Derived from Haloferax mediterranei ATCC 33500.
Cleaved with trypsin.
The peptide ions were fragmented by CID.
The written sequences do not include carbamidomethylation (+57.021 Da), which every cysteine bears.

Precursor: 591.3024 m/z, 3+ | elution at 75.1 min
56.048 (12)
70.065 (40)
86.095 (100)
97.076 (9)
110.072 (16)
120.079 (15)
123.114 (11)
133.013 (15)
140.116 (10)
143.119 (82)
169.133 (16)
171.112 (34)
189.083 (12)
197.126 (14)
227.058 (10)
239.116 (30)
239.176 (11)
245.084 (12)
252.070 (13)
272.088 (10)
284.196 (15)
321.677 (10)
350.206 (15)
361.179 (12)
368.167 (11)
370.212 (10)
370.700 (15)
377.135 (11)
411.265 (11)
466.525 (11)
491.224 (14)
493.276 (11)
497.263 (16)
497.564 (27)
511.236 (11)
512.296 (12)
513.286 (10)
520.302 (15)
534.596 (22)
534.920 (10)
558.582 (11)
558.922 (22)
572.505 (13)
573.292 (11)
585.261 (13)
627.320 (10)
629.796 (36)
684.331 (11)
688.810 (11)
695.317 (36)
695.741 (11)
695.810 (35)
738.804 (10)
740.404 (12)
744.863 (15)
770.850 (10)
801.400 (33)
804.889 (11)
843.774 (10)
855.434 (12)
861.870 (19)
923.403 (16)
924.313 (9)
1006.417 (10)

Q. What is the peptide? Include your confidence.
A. GIIVMHEHDLDHLSR (confidence 99%)

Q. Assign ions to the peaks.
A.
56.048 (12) ?
70.065 (40) ?
86.095 (100) immonium L/I
97.076 (9) ?
110.072 (16) immonium H
120.079 (15) ?
123.114 (11) ?
133.013 (15) ?
140.116 (10) ?
143.119 (82) a2
169.133 (16) ?
171.112 (34) b2
189.083 (12) ?
197.126 (14) ?
227.058 (10) ?
239.116 (30) ?
239.176 (11) ?
245.084 (12) ?
252.070 (13) ?
272.088 (10) ?
284.196 (15) b3
321.677 (10) ?
350.206 (15) ?
361.179 (12) ?
368.167 (11) ?
370.212 (10) ?
370.700 (15) y6++
377.135 (11) ?
411.265 (11) ?
466.525 (11) ?
491.224 (14) ?
493.276 (11) ?
497.263 (16) ?
497.564 (27) ?
511.236 (11) ?
512.296 (12) y4
513.286 (10) ?
520.302 (15) ?
534.596 (22) y13+++
534.920 (10) ?
558.582 (11) ?
558.922 (22) ?
572.505 (13) ?
573.292 (11) b10++
585.261 (13) ?
627.320 (10) y5
629.796 (36) y10++
684.331 (11) ?
688.810 (11) ?
695.317 (36) y11++
695.741 (11) ?
695.810 (35) ?
738.804 (10) ?
740.404 (12) y6
744.863 (15) y12++
770.850 (10) ?
801.400 (33) y13++
804.889 (11) ?
843.774 (10) ?
855.434 (12) y7
861.870 (19) ?
923.403 (16) ?
924.313 (9) ?
1006.417 (10) ?